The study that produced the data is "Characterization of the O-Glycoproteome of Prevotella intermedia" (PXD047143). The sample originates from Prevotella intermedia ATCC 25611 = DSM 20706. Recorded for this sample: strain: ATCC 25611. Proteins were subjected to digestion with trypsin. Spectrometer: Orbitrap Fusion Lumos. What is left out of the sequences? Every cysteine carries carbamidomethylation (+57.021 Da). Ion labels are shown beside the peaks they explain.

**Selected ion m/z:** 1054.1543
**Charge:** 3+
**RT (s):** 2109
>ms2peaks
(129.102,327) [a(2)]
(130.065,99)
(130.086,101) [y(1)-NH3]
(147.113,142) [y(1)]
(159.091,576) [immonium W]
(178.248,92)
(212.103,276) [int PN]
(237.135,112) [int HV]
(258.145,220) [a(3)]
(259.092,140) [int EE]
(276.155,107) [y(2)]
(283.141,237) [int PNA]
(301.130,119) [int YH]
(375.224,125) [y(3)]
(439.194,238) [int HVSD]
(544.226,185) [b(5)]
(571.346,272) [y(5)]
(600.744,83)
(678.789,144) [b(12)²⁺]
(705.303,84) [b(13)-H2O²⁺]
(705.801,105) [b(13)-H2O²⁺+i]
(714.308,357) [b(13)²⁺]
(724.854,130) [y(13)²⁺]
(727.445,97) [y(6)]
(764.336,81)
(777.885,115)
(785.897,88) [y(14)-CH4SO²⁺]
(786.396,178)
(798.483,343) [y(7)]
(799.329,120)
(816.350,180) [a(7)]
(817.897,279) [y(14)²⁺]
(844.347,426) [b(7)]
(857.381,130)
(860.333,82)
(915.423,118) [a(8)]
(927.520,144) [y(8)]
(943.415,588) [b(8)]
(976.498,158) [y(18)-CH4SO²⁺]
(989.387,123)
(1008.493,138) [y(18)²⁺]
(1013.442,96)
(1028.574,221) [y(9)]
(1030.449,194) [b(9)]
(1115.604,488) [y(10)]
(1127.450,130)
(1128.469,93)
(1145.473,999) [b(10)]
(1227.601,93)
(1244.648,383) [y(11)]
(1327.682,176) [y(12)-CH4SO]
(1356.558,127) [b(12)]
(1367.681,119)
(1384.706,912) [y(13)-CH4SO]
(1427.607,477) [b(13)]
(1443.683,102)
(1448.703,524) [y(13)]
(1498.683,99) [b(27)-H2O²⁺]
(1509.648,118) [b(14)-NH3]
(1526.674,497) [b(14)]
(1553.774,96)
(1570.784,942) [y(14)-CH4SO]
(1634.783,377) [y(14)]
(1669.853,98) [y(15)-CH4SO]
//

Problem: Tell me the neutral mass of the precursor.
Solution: The neutral mass is 3159.441 Da, from (m/z − 1.00728) × 3.

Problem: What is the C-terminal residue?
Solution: Residue: lysine (K).

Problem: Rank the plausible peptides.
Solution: GVEEEYHVSDPNAVWGM(ox)ESTEARPVVEK, high

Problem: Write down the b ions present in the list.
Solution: b5, b7, b8, b9, b10, b12, b13 and b14.

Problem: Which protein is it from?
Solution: Cytosol non-specific dipeptidase (PIOMA14_II_0076, A0A0T7ANJ3), residues 346 to 373; it is shared, with other genes numbering 11.

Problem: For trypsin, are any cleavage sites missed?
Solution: The peptide contains none.

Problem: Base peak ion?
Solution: m/z 1145.473 is labelled b(10), which refers to the first 10 residues (GVEEEYHVSD), charge 1+.